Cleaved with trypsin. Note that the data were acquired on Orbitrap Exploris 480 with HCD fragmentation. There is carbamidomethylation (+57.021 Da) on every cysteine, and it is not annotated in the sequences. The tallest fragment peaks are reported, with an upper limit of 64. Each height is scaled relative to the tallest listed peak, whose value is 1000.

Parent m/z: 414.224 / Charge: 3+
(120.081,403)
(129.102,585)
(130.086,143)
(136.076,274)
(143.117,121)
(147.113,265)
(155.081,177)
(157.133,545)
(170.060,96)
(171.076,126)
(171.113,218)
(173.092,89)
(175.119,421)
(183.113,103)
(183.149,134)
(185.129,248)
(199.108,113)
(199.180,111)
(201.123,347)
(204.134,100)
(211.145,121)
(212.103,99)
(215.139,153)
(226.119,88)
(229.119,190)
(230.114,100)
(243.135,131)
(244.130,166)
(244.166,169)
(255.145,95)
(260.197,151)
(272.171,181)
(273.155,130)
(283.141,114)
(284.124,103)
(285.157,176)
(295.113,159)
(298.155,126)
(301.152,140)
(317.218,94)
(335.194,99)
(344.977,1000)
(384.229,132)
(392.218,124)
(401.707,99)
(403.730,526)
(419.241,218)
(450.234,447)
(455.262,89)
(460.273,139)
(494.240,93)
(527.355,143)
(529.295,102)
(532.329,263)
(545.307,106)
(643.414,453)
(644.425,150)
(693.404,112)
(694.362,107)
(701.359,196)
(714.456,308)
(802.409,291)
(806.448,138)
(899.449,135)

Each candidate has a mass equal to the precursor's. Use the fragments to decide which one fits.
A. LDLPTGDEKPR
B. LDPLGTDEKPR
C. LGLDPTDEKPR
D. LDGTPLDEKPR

A, which is LDLPTGDEKPR.

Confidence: 0.99
Peaks accounted for:
ion	m/z
y1	175.12
a2	201.12
b2	229.12
y2-NH3	255.15
y2	272.17
y7^2+	401.71
y8^2+	450.23
y6	701.36
y7	802.41
y8	899.45